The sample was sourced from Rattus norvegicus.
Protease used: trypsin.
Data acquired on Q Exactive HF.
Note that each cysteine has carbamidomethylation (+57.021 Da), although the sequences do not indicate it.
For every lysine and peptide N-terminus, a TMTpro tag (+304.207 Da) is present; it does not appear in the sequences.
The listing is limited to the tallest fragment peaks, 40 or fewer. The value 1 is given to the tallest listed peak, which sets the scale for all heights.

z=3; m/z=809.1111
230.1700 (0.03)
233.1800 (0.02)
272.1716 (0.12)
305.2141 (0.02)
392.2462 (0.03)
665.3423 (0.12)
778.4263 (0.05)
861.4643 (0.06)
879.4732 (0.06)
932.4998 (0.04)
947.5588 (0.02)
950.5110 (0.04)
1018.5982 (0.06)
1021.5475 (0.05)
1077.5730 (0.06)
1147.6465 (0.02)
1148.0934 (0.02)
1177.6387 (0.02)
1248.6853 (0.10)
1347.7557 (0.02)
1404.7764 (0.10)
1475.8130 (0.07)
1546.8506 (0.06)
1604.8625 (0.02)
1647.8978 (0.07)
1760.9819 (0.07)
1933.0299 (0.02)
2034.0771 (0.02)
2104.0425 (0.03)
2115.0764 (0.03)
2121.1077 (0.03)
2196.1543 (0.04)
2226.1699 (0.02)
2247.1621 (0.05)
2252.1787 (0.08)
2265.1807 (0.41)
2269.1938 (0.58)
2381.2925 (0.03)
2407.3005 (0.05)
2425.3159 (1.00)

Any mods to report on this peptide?
Modifications to report: none.

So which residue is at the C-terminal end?
R, that is, arginine.

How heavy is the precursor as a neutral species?
2424.311 Da [(m/z − 1.00728) × 3].

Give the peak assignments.
272.17 [y2+]; 947.56 [y5+]; 1018.60 [y6+]; 1147.65 [y7+]; 1248.69 [y8+]; 1347.76 [y9+]; 1404.78 [y10+]; 1475.81 [y11+]; 1546.85 [y12+]; 1647.90 [y13+]; 1760.98 [y14+]; 1933.03 [y16+]; 2034.08 [y17+]; 392.25 [b1+]; 665.34 [b4+]; 778.43 [b5+]; 879.47 [b6+]; 950.51 [b7+]; 1021.55 [b8+]; 1177.64 [b10+]; 1077.57 [b16++]; 861.46 [b6-H2O+]; 932.50 [b7-H2O+]; 2425.32 [precursor+]; 305.21 [whole tag]

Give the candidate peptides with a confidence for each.
1. STGDITAAGVTEANKEPR, confident

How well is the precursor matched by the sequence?
The m/z calculates to 809.1108, so the error is +0.4 ppm.